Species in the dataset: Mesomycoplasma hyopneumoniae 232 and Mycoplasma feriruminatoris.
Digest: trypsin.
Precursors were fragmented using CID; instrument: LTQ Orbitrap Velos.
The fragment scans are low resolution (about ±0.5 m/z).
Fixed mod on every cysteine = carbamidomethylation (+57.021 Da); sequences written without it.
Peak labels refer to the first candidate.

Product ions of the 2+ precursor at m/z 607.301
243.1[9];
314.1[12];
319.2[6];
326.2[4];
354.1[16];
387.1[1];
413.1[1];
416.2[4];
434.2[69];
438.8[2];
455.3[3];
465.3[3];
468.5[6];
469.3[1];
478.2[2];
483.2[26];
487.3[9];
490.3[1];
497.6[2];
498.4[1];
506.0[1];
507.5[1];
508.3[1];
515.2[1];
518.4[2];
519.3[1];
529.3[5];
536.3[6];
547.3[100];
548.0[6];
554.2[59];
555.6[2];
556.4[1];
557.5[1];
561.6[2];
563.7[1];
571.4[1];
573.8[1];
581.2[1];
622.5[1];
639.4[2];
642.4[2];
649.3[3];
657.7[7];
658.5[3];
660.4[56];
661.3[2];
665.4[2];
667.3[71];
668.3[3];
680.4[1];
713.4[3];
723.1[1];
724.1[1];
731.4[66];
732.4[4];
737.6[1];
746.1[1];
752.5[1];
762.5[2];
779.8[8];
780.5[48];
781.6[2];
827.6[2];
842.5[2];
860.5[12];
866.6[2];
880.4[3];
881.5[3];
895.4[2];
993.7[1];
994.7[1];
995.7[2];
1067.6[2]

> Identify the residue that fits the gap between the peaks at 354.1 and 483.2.
Measured gap 129.1 versus residue mass 129.0: a match to glutamate (E).

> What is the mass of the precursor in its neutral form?
Result 1212.587 Da; calc: (m/z − 1.00728) × 2.

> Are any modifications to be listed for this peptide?
Yes, report cyclisation to pyroglutamate on the N-terminus.

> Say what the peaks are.
- y3 +GDK, 319.2
- y4 +D, 434.2
- y5 +I, 547.3
- y6 +L, 660.4
- y7 +A, 731.4
- y8 +E, 860.5
- y9++ +L, 487.3
- b3 +(-17.03)-QEL, 354.1
- b4 +E, 483.2
- b5 +A, 554.2
- b6 +L, 667.3
- b7 +I, 780.5
- b8 +D, 895.4
- y4-H2O, 416.2
- y5-H2O, 529.3
- y7-H2O, 713.4
- y8-H2O, 842.5
- b4-H2O, 465.3
- b5-H2O, 536.3
- b6-H2O, 649.3
- a3, 326.2
- a4, 455.3
- a6, 639.4
- y6 iso1, 661.3
- b6 iso1, 668.3
- y7 iso1, 732.4
- b7 iso1, 781.6

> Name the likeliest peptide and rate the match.
- (-17.03)-QELEALIDGDK 99%

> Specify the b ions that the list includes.
b3, b4, b5, b6, b7 and b8.

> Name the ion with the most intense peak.
The signal at m/z 547.3 corresponds to y5, namely the last 5 residues (IDGDK), charge 1+.